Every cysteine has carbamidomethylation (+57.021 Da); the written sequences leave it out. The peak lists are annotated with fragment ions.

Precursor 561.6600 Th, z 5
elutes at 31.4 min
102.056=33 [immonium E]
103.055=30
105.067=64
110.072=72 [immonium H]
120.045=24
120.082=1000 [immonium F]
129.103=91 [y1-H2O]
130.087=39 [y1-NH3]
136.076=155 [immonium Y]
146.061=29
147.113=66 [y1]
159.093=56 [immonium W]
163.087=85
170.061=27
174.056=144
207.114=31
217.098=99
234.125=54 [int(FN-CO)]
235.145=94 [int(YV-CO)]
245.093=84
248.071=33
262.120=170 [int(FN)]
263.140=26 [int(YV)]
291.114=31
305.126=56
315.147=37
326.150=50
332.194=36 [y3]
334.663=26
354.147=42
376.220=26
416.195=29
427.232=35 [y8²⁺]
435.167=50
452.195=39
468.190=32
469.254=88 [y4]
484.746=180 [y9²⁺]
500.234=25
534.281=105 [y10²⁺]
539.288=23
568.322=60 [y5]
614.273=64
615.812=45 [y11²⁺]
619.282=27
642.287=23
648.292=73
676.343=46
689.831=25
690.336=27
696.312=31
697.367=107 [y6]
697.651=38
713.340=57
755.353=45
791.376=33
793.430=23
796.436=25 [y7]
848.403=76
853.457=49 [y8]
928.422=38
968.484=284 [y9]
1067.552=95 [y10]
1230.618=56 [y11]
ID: DVSQEDPEVQFNWYVDGVEVHNAK
Confidence: probable
Could also be: none
PTMs: none
Chemical formula: C124H178N32O43
Mass error: -3.2 ppm
Matched intensity: 63%
Bonds covered: 10 of 23
Taxon: Homo sapiens
Measured neutral mass: 2803.264 Da

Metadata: Sample organism: Homo sapiens. The sample: material: blood plasma; clinical group: obesity; extract: undepleted plasma digest. How were the ions fragmented? By HCD.